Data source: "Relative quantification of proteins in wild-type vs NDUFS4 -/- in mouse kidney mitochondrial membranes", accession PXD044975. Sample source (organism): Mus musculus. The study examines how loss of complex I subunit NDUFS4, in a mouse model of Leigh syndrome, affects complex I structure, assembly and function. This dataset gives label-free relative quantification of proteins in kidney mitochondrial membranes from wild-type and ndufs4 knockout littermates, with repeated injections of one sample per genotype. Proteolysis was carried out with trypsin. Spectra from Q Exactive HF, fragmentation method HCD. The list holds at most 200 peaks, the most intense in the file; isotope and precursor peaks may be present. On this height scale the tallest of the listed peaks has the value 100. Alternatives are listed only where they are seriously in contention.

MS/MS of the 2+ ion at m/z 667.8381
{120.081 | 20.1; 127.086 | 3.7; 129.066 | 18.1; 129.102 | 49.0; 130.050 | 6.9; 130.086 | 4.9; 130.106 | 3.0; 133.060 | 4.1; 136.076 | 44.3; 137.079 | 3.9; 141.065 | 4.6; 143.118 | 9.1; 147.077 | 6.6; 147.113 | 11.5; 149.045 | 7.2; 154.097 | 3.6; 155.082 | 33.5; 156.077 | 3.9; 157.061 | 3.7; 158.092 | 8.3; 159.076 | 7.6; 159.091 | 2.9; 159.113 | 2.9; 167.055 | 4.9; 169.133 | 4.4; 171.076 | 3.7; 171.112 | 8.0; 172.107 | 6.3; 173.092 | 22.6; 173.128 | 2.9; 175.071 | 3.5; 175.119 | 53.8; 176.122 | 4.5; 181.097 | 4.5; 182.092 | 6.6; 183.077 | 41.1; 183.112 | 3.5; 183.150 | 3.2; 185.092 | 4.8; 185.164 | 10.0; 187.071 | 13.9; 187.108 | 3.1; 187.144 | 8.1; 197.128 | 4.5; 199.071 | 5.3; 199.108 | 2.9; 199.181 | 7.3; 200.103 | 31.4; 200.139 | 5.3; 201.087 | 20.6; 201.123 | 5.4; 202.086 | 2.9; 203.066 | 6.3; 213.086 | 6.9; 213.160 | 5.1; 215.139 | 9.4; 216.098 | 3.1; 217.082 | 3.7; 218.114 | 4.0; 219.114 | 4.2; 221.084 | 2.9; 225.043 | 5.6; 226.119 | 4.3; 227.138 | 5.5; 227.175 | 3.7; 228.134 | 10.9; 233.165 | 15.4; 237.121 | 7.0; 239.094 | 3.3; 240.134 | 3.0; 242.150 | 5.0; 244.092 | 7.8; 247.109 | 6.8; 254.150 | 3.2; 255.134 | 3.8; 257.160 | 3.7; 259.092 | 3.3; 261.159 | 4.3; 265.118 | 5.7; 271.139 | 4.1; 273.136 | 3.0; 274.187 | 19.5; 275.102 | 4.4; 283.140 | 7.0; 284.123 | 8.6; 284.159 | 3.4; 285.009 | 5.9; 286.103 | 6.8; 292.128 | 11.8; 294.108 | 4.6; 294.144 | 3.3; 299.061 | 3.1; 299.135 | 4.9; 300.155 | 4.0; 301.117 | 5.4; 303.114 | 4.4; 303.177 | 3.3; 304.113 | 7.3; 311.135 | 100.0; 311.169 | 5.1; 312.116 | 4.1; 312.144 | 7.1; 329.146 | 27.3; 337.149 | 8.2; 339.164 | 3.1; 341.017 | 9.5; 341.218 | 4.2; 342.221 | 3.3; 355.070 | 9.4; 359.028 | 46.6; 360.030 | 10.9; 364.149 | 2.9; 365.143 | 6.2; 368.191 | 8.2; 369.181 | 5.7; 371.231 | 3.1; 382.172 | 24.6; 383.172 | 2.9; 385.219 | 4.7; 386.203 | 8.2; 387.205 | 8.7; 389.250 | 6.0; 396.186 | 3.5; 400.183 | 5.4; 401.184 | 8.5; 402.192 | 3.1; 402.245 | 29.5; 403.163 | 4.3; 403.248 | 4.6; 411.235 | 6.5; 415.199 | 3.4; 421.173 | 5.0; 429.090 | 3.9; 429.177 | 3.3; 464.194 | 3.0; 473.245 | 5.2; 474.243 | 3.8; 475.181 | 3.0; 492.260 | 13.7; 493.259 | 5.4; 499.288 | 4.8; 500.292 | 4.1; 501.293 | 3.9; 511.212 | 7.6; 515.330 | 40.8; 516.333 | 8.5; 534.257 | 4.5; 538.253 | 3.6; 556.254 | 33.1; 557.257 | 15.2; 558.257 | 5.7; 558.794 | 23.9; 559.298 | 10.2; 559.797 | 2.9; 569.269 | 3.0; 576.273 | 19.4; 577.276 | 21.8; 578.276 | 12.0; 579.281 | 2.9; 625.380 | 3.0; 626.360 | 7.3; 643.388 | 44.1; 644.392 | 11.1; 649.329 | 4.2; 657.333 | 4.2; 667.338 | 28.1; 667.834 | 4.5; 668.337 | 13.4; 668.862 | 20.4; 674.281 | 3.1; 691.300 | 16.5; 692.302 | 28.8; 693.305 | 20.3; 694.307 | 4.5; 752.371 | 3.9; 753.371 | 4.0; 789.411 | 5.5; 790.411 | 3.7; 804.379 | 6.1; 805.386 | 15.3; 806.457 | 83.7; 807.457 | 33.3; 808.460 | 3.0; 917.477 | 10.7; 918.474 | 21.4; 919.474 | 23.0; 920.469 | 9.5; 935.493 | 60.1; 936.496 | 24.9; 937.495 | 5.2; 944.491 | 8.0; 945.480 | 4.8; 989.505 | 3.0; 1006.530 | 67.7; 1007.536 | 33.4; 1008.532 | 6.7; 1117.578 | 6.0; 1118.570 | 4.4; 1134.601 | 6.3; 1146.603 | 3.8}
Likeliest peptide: EAQAEYQLQVR 99%
Bonds covered: 9 of 10
Annotation: 175.12 = y1, 274.19 = y2, 402.25 = y3, 515.33 = y4, 643.39 = y5, 806.46 = y6, 935.49 = y7, 1006.53 = y8, 1134.60 = y9, 201.09 = b2, 329.15 = b3, 400.18 = b4, 158.09 = y1-17, 257.16 = y2-17, 385.22 = y3-17, 626.36 = y5-17, 917.48 = y7-18, 918.47 = y7-17, 989.51 = y8-17, 558.79 = y9-18^2+, 183.08 = b2-18, 311.14 = b3-18, 312.12 = b3-17, 382.17 = b4-18, 511.21 = b5-18, 674.28 = b6-18, 173.09 = a2, 667.83 = precursor^2+, 172.11 = internal AQ-28, 200.10 = internal AQ, 200.14 = internal QV-28, 228.13 = internal QV, 242.15 = internal QL, 271.14 = internal AQA, 292.13 = internal YQ, 341.22 = internal LQV, 364.15 = internal AEY, 403.16 = internal EYQ-18, 421.17 = internal EYQ, 534.26 = internal EYQL, 136.08 = immonium Y, 137.08 = immonium Y 13C, 176.12 = y1 13C, 383.17 = b4-18 13C, 403.25 = y3 13C, 516.33 = y4 13C, 559.30 = y9-18^2+ 13C, 559.80 = y9-18^2+ 13C2, 644.39 = y5 13C, 807.46 = y6 13C, 808.46 = y6 13C2, 919.47 = y7-17 13C, 936.50 = y7 13C, 937.50 = y7 13C2, 1007.54 = y8 13C, 1008.53 = y8 13C2